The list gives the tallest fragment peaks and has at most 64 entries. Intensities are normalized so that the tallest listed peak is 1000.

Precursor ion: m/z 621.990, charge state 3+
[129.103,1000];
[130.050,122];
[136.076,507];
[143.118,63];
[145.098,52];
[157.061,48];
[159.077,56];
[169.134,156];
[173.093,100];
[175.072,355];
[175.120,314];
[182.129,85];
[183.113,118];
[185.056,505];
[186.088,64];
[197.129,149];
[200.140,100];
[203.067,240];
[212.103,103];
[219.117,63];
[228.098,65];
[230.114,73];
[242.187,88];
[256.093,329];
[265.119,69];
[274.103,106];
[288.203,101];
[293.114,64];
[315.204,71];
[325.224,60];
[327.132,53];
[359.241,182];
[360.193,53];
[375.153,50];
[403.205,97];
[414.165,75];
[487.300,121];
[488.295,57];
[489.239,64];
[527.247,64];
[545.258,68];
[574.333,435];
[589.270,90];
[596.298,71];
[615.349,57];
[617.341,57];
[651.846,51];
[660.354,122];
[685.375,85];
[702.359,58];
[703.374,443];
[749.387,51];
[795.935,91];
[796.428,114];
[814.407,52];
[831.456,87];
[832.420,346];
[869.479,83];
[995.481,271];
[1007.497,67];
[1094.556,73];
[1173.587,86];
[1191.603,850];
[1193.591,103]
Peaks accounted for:
y(1)+	175.120
y(2)+	288.203
y(3)+	359.241
y(4)+	487.300
y(5)+	574.333
y(6)+	703.374
y(7)+	832.420
y(8)+	995.481
y(9)+	1094.556
y(10)+	1191.603
y(10)++	596.298
y(11)++	660.354
y(14)++	795.935
y(15)++	831.456
b(2)+	203.067
b(3)+	274.103
b(4)+	375.153
b(6)+	545.258
b(9)+	869.479
y(7)-H2O+	814.407
y(8)-H2O++	489.239
y(10)-H2O+	1173.587
y(11)-NH3++	651.846
b(2)-H2O+	185.056
b(3)-H2O+	256.093
b(5)-H2O+	414.165
b(6)-H2O+	527.247
a(2)+	175.072
internal AT-CO	145.098
internal SA	159.077
internal PV-CO	169.134
internal AT	173.093
internal PV	197.129
internal ATG-H2O	212.103
internal ATG	230.114
internal LK	242.187
internal YE-CO	265.119
internal YE	293.114
internal KPV	325.224
internal PVY	360.193
imm Y	136.076
Likeliest peptide: DSATGLKPVYEESQALR
Certainty: 99%
Modifications: none
Theoretical neutral mass: 1862.9374 Da
Share of listed intensity explained: 73%
Bonds covered: 14 of 16
From protein: Transferrin (Tsf, A0A2Z6FI57)

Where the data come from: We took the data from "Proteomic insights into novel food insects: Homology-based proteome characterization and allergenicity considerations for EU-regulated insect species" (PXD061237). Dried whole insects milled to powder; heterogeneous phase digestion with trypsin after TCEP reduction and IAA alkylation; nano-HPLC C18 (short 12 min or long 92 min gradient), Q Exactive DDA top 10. Sample conditions: material: dried whole insect powder. Proteolytic enzyme: trypsin. Mass spectrometer used: Q Exactive HF.